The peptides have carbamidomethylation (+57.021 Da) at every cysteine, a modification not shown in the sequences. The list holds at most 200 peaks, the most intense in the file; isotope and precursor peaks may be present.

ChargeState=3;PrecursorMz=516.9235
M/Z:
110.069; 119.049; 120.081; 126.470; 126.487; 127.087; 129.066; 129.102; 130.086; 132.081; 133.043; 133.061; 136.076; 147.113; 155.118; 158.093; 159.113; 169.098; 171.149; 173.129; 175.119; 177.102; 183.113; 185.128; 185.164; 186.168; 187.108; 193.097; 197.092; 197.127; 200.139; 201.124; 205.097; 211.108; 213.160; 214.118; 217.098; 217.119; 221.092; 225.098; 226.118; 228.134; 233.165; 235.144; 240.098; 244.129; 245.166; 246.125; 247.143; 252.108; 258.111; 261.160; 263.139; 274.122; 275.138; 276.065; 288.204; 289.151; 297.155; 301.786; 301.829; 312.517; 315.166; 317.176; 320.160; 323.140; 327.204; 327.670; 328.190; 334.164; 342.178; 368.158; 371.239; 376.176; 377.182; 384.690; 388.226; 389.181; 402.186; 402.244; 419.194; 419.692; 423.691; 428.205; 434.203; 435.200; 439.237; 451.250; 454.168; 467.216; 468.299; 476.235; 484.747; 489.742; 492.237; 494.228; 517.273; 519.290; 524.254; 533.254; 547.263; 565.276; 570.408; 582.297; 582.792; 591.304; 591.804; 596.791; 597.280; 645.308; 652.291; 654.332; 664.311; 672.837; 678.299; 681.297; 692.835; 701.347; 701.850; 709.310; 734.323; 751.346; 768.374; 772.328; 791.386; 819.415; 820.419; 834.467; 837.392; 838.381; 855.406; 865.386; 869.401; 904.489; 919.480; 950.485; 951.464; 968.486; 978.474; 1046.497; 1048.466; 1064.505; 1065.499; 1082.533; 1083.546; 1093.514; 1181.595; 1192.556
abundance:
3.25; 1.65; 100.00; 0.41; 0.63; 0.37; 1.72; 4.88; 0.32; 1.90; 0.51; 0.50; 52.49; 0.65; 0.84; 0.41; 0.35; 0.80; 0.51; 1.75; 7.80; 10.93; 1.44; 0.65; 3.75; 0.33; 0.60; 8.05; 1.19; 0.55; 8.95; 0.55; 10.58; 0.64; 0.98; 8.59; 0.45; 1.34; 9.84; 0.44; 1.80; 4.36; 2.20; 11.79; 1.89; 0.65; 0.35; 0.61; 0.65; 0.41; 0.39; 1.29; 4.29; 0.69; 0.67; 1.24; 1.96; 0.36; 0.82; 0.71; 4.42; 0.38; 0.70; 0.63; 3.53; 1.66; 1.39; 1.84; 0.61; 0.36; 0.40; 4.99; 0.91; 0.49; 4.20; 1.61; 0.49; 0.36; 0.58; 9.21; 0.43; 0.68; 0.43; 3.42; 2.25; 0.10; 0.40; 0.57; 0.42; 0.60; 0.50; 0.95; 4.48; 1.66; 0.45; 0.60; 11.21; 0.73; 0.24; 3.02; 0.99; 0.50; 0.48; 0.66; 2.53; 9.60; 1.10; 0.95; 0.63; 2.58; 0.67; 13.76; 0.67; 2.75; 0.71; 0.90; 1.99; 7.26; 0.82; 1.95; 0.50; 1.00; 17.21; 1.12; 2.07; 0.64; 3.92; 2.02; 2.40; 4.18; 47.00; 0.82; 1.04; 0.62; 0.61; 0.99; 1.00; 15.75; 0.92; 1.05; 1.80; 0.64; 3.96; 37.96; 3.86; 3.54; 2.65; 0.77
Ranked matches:
  FGYVNLSNHDNLR (confidence 0.99)
Modified residues: none
Calculated monoisotopic mass: 1547.7481 Da
Precursor mass error: +0.4 ppm
Intensity explained: 81%
Bonds covered: 11 of 12
From protein: Probable 26S proteasome regulatory subunit p27 (SMACR_04845, A0A8S8ZVB1)
Organism: Sordaria macrospora
Termini: one end was not made by the enzyme
Residues whose order the peaks leave open: H9-D10
Peaks accounted for: 110.069 [imm H], 120.081 [imm F], 136.076 [imm Y], 158.093 [y1-NH3], 173.129 [int. LS-CO], 175.119 [y1], 177.102 [a2], 183.113 [int. LS-H2O], 193.097 [int. GY-CO], 200.139 [int. NL-CO], 201.124 [int. LS], 205.097 [b2], 214.118 [int. VN], 221.092 [int. GY], 228.134 [int. NL], 235.144 [int. YV-CO], 252.108 [int. NH], 263.139 [int. YV], 288.204 [y2], 297.155 [int. NLS-H2O], 315.166 [int. NLS], 320.160 [int. GYV], 327.204 [int. VNL], 327.670 [y5++], 368.158 [b3], 376.176 [y6-NH3++], 377.182 [int. YVN], 384.690 [y6++], 402.244 [y3], 419.692 [y7-NH3++], 428.205 [y7++], 434.203 [int. GYVN], 454.168 [int. SNHD], 476.235 [y8-NH3++], 484.747 [y8++], 533.254 [y9-NH3++], 582.297 [y10-H2O++], 582.792 [y10-NH3++], 591.304 [y10++], 591.804 [y10++ isotope], 654.332 [y5], 672.837 [y11++], 692.835 [y12-NH3++], 701.347 [y12++], 701.850 [y12++ isotope], 751.346 [y6-NH3], 768.374 [y6], 837.392 [y7-H2O], 838.381 [y7-NH3], 855.406 [y7], 950.485 [y8-H2O], 951.464 [y8-NH3], 968.486 [y8], 1065.499 [y9-NH3], 1082.533 [y9], 1181.595 [y10]

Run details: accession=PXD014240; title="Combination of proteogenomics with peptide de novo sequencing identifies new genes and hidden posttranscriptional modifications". organism=Sordaria macrospora. Sample conditions: strain: R19027 (wild type); genotype: wild type; genome: PRJNA391581; material: mycelium; time: 7 days; medium: BMM liquid medium; method: trypsin digestion, pH 8. Peptides were generated by digestion with trypsin.